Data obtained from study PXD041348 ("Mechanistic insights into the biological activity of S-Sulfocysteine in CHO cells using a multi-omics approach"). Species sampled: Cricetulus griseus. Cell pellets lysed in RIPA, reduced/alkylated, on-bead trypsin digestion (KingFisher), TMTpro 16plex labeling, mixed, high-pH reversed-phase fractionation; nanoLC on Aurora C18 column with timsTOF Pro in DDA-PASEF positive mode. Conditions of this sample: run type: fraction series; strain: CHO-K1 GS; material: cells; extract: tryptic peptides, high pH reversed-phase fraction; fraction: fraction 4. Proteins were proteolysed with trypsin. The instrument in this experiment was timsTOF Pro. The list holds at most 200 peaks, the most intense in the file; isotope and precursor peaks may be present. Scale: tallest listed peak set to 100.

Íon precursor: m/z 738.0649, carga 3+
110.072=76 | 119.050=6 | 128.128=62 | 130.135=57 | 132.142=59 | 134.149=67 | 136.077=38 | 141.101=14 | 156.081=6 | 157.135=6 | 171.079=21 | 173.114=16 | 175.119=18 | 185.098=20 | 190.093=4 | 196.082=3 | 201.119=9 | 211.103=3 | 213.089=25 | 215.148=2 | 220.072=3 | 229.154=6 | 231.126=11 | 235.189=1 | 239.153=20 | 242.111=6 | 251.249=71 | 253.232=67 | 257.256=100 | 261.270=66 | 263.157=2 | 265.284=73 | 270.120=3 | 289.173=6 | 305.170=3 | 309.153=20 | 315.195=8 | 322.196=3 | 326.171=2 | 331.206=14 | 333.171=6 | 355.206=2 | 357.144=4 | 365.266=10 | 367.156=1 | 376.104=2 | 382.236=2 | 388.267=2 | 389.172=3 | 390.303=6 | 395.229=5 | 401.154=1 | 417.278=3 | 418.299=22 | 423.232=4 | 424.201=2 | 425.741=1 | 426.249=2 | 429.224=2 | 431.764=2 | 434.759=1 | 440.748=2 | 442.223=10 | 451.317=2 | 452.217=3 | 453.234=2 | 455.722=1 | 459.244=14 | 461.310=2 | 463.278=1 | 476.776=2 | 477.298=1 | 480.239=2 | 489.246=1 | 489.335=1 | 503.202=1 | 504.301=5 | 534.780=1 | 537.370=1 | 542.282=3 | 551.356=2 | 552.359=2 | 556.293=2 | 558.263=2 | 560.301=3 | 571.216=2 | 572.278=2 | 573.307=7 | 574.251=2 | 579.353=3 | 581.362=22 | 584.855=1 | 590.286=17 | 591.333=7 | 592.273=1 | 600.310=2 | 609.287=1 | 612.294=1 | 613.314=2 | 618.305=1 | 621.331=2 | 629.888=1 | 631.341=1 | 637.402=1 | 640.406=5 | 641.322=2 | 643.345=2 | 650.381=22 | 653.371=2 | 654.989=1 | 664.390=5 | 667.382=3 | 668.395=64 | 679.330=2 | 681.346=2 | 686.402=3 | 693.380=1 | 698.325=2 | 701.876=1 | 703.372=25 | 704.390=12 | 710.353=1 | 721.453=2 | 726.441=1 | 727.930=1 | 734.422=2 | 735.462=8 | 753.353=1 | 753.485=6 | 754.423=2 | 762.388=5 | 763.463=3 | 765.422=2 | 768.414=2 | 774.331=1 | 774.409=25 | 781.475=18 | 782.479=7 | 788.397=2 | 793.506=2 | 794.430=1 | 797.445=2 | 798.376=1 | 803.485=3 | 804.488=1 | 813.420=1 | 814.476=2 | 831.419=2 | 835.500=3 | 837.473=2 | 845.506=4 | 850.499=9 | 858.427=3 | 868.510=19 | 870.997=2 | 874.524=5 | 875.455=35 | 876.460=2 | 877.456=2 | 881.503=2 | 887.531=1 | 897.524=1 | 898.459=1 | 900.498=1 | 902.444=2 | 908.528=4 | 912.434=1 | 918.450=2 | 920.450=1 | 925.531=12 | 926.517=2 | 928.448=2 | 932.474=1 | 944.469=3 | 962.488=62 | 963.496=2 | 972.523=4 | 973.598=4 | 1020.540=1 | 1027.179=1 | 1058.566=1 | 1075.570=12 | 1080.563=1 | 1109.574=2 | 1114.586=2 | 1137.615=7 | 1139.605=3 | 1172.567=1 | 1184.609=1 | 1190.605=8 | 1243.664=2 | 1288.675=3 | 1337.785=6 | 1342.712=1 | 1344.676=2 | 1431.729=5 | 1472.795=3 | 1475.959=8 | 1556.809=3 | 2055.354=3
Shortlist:
- [TMTpro]-LYSLSGPDLSTALMHFR (99%)
Chemical formula: C94[13C]7H159N23[15N]2O28S
Monoisotopic mass: 2211.1683 Da
Share of listed intensity explained: 48%
Bonds covered: 15 of 16
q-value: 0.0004
Neutral mass: 2211.173 Da
Ions assigned:
110.072: Imm-H
134.149: tag reporter
668.395: b3
128.128: tag reporter
962.488: y8
132.142: tag reporter
130.135: tag reporter
136.077: Imm-Y
875.455: y7
774.409: y6
703.372: y5
213.089: int. PD
418.299: b1
650.381: b3-H2O
581.362: b2
868.510: b5
175.119: y1
781.475: b4
590.286: y4
459.244: y3
1075.570: y9
925.531: b6
442.223: y3-NH3
850.499: b5-H2O
1190.605: y10
1137.615: b8
782.479: b4 isotope
753.485: a4
390.303: a1
763.463: b4-H2O
858.427: y7-NH3
944.469: y8-H2O
1344.676: y12
876.460: y7 isotope
572.278: y4-H2O
326.171: int. PDL
877.456: y7 2nd isotope
429.224: y7-H2O^2+
963.496: y8 isotope